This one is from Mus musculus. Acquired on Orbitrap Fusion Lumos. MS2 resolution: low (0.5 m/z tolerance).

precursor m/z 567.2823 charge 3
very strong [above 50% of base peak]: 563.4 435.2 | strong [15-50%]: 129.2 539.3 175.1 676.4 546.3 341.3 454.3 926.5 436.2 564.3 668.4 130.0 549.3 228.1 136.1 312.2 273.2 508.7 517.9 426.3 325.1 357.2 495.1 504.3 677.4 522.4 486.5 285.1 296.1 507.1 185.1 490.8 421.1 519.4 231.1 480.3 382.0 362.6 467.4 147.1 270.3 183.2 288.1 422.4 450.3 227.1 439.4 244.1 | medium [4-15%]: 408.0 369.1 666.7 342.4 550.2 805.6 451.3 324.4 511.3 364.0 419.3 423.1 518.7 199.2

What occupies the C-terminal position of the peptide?
It is arginine (R).

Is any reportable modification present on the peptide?
Yes. Modification list: phosphorylation on S4.

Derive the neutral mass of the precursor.
1698.825 Da, which is the difference m/z − 1.00728 multiplied by 3.

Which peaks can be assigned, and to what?
563.4 (y4) | 435.2 (y3) | 539.3 (b5-H3PO4) | 175.1 (y1) | 676.4 (y5) | 546.3 (y4-NH3) | 564.3 (y4 13C) | 228.1 (b2) | 426.3 (b4-H3PO4) | 357.2 (b3) | 677.4 (y5 13C) | 288.1 (y2)

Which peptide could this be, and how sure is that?
* KVES[Phospho]LEEEIQFLR: high, 99%